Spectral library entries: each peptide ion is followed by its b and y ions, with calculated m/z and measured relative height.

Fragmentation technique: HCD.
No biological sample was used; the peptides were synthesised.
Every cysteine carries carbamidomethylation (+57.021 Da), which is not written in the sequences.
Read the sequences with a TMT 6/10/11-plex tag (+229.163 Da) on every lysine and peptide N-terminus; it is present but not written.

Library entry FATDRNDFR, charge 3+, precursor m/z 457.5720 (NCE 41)
175.119 310 y1
219.111 20 y3^2
322.187 999 y2
354.183 50 y5^2
377.239 300 b1
410.729 70 b5^2
437.214 50 y3
448.276 230 b2
467.751 50 b6^2
497.739 20 y8^2
525.264 190 b7^2
549.323 80 b3
551.257 90 y4
598.799 10 b8^2
664.350 160 b4

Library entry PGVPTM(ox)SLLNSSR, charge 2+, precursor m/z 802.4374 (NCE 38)
175.119 230 y1
262.151 50 y2
327.223 10 b1
345.201 20 y6^2
349.183 40 y3
384.244 619 b2
463.226 50 y4
483.313 999 b3
576.310 40 y5
681.413 50 b5
689.394 80 y6
776.426 70 y7
828.449 20 b6
915.481 30 b7
1028.565 30 b8
1121.562 70 y10

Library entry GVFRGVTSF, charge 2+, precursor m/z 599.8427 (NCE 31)
166.086 410 y1
253.118 558 y2
287.192 116 b1
345.218 431 b4^2
354.166 158 y3
373.729 116 b5^2
386.260 179 b2
423.263 137 b6^2
473.787 305 b7^2
517.303 999 b8^2
533.328 221 b3
666.357 137 y6
813.425 189 y7
912.494 158 y8

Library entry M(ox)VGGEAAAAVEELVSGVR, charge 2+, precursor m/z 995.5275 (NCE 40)
175.119 899 y1
274.187 80 y2
331.209 270 y3
377.206 539 b1
418.241 310 y4
476.274 60 b2
517.309 180 y5
533.295 50 b3
630.393 689 y6
719.360 130 b5
759.436 649 y7
790.397 130 b6
861.434 120 b7
888.479 210 y8
932.471 140 b8
987.547 260 y9
1003.508 190 b9
1058.584 460 y10
1102.576 40 b10
1129.621 410 y11
1200.658 490 y12
1231.619 30 b11
1271.695 699 y13
1360.662 30 b12
1400.738 190 y14
1457.759 380 y15
1514.781 999 y16
1613.849 769 y17

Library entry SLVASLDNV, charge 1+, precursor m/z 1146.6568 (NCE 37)
232.129 10 y2
317.202 619 b1
430.286 999 b2
529.355 799 b3
600.392 519 b4
687.424 330 b5
800.508 30 b6
915.535 160 b7
1029.578 20 b8

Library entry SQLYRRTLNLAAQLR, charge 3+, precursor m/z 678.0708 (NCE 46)
175.119 999 y1
288.203 150 y2
317.202 160 b1
416.262 60 y3
439.258 40 b5^2
445.261 360 b2
487.299 130 y4
558.336 330 y5
624.375 40 b8^2
671.420 90 y6
681.396 80 b9^2
721.408 110 b4
737.938 40 b10^2
773.457 50 b11^2
785.463 100 y7
808.975 30 b12^2
877.509 30 b5
898.547 90 y8
929.547 50 b14^2
999.595 80 y9

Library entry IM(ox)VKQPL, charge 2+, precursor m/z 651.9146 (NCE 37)
132.102 72 y1
229.155 405 y2
343.254 999 b1
357.213 29 y3
473.812 275 b4^2
490.290 203 b2
537.841 724 b5^2
586.367 58 b6^2
589.358 87 b3
714.471 319 y4
813.540 174 y5
946.616 43 b4
960.575 101 y6
1074.675 43 b5

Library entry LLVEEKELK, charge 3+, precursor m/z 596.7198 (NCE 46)
343.254 999 b1
376.276 460 y1
456.338 739 b2
488.334 80 y4^2
489.360 330 y2
552.855 60 y5^2
555.407 320 b3
585.879 40 b6^2
617.376 50 y6^2
618.402 210 y3
650.400 70 b7^2
666.911 60 y7^2
684.449 270 b4
706.942 20 b8^2
723.453 50 y8^2
813.492 150 b5
1104.703 20 y5
1233.745 20 y6
1332.814 20 y7

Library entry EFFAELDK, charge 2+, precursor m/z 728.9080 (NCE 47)
359.213 999 b1
376.276 559 y1
491.303 100 y2
506.281 470 b2
604.387 80 y3
653.350 260 b3
724.387 150 b4
733.429 30 y4
804.466 30 y5
853.429 90 b5
951.535 20 y6
1081.540 20 b7